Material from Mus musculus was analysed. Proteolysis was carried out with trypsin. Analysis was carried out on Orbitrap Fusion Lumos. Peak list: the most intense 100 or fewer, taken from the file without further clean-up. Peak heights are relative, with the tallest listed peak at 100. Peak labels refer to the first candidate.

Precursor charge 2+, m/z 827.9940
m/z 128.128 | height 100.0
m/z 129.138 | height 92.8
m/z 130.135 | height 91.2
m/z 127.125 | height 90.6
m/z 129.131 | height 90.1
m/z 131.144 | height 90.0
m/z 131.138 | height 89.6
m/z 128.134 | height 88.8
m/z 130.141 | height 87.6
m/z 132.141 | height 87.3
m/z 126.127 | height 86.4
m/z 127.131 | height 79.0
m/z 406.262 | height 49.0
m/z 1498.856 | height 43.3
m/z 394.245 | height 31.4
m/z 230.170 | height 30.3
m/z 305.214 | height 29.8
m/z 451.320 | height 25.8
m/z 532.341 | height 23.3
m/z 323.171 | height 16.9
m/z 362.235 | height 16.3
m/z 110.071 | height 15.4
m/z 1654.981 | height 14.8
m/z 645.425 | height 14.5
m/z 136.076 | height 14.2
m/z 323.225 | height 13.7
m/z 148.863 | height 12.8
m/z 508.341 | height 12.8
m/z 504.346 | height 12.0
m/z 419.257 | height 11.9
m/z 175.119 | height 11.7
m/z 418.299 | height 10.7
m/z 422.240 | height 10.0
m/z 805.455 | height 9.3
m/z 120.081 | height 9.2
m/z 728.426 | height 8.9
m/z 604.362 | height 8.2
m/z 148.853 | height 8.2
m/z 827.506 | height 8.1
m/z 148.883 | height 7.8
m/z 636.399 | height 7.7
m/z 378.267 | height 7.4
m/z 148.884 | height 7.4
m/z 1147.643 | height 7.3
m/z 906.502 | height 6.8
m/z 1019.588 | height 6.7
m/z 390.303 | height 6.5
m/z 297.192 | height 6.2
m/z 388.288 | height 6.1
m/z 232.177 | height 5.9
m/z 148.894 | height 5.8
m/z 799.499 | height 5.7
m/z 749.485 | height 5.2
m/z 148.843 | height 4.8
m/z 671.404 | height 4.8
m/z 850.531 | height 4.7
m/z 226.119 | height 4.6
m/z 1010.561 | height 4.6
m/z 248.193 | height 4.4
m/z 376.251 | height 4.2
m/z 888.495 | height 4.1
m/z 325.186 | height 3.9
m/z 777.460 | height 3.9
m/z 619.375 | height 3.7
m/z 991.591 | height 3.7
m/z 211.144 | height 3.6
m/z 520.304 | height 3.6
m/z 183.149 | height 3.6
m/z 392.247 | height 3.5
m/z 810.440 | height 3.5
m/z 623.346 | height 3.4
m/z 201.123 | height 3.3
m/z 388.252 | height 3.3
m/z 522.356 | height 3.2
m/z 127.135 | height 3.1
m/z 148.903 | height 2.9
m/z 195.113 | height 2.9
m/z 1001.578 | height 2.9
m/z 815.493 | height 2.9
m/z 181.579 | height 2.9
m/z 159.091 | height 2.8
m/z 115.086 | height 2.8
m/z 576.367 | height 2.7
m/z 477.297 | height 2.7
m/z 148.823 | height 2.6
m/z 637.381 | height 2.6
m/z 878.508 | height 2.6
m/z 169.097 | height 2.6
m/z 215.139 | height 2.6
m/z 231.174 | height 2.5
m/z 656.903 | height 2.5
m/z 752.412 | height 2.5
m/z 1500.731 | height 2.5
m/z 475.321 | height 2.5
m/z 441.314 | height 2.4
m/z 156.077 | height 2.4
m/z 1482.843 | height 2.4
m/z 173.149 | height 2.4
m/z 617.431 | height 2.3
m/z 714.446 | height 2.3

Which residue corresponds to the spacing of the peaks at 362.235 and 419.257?
Spacing 57.022 -> glycine (G), residue mass 57.021.

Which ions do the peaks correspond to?
451.32 (y1+), 508.34 (y2+), 636.40 (y3+), 749.49 (y4+), 850.53 (y5+), 1010.56 (y6+), 362.24 (b1+), 419.26 (b2+), 532.34 (b3+), 645.43 (b4+), 805.46 (b5+), 906.50 (b6+), 1019.59 (b7+), 1147.64 (b8+), 619.38 (y3-NH3+), 888.50 (b6-H2O+), 1001.58 (b7-H2O+), 504.35 (a3+), 617.43 (a4+), 777.46 (a5+), 878.51 (a6+), 991.59 (a7+), 1654.98 (precursor+), 305.21 (cleaved tag), 126.13 (reporter ion), 127.13 (reporter ion), 127.13 (reporter ion), 127.14 (reporter ion), 128.13 (reporter ion), 128.13 (reporter ion), 129.13 (reporter ion), 129.14 (reporter ion), 130.14 (reporter ion), 130.14 (reporter ion), 131.14 (reporter ion), 131.14 (reporter ion), 132.14 (reporter ion)

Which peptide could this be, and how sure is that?
(+304.21)-GGLLC(+57.02)TLQGK(+304.21)
Est. probability: 99%